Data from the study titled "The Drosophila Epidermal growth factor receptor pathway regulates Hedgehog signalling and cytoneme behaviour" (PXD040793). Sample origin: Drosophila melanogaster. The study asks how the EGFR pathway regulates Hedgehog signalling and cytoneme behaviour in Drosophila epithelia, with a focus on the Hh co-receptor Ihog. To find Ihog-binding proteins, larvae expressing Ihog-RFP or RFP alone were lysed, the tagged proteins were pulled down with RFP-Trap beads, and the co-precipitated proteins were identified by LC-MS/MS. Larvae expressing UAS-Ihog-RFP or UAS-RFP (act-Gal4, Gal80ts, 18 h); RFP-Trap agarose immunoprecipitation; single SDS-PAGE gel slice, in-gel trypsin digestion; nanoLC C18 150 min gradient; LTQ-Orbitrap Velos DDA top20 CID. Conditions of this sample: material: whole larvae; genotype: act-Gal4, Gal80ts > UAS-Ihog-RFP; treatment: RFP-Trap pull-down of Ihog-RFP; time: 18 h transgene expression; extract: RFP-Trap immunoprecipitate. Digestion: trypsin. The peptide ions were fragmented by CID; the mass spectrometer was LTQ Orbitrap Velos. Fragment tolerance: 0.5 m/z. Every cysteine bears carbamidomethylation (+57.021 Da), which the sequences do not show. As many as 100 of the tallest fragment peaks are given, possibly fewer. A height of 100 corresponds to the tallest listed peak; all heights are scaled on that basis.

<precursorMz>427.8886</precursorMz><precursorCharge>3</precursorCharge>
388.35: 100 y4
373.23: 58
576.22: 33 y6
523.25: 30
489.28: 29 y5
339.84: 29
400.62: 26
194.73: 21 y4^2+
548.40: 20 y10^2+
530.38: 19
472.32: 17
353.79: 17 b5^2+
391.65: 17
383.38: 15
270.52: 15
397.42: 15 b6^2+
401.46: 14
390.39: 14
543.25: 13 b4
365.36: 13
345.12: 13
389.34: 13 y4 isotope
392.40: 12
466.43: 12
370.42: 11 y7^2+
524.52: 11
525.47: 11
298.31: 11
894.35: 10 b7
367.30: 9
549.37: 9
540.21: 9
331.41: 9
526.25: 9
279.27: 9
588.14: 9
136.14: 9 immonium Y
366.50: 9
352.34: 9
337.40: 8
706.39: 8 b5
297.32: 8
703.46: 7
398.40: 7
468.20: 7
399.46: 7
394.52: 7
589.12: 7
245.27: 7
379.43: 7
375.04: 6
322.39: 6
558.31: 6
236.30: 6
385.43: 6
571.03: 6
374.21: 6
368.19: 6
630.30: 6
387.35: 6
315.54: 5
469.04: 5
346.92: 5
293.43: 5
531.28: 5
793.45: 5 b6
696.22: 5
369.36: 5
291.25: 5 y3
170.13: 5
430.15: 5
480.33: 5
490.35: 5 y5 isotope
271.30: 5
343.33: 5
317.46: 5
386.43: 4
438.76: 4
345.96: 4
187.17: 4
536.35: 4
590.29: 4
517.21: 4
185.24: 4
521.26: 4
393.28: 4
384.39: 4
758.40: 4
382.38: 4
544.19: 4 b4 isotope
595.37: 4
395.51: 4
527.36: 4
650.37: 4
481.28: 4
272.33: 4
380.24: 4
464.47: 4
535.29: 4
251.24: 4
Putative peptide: WKLDYSTPGSK [firm, 99%]
Mods: none; Chemical formula: C59H88N14O18; Theoretical neutral mass: 1280.6401 Da; Intensity explained: 31%; Bond coverage: 6 of 10; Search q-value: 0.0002; Observed mass: 1280.644 Da